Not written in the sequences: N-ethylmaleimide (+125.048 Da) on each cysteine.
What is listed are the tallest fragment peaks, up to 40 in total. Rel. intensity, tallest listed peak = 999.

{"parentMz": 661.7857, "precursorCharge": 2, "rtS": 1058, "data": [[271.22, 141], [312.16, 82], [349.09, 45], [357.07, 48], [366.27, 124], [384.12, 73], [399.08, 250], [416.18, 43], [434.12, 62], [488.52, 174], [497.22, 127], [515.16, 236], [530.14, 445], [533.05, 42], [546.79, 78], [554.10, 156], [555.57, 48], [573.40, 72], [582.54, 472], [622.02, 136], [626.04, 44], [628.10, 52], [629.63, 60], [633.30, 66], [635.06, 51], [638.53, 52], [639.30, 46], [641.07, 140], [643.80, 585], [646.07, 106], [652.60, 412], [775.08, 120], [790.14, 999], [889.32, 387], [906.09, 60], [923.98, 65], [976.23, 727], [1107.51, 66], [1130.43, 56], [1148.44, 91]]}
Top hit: GTGMSVMEMSHR
Match probability: 0.99
Alternative assignments: none found
Modified residues: none
Formula: C51H87N17O18S3
Explained intensity: 74%
Neutral mass: 1321.557 Da
Peptide ends: one end was not made by the enzyme
Peak identities: y2 (312.16), y3 (399.08), b5-H2O (416.18), b5 (434.12), y8²⁺ (488.52), b6-H2O (515.16), y4 (530.14), b6 (533.05), y9²⁺ (554.10), y10²⁺ (582.54), y11²⁺ (633.30), y5-H2O (641.07), b7-H2O (646.07), prec-H2O²⁺ (652.60), b8-H2O (775.08), y6 (790.14), y7 (889.32), b9-H2O (906.09), y8 (976.23), y9 (1107.51), b11-H2O (1130.43), b11 (1148.44)

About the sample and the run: Enzyme: trypsin. Instrument used: Orbitrap Fusion Lumos. Fragmentation used: CID. Fragment masses are of low resolution, good to about 0.5 m/z.